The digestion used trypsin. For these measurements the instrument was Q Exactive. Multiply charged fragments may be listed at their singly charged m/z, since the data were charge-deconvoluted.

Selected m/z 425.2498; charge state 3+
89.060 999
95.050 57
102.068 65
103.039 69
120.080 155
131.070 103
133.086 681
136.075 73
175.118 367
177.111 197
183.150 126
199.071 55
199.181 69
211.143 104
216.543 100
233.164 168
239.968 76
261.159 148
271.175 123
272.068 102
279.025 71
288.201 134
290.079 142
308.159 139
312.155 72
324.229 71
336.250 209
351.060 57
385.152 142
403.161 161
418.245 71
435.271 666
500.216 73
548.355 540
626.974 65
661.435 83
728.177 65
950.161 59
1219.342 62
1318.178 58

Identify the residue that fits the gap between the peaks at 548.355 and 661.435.
Peak-to-peak difference 113.080; matches leucine or isoleucine (L/I), residue mass 113.084.

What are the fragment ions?
175.118 y1, 288.201 y2, 435.271 y3, 548.355 y4, 661.435 y5, 290.079 b2, 403.161 b3, 500.216 b4, 271.175 y2-NH3, 418.245 y3-NH3, 272.068 b2-H2O, 385.152 b3-H2O, 183.150 internal LP-CO, 211.143 internal LP, 233.164 internal IF-CO, 261.159 internal IF, 324.229 internal LPL, 120.080 immonium F

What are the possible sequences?
EC(+57.02)LPLIIFLR [0.99]

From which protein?
Small ribosomal subunit protein eS4 (Rps4x, P62703), residues 40 to 49.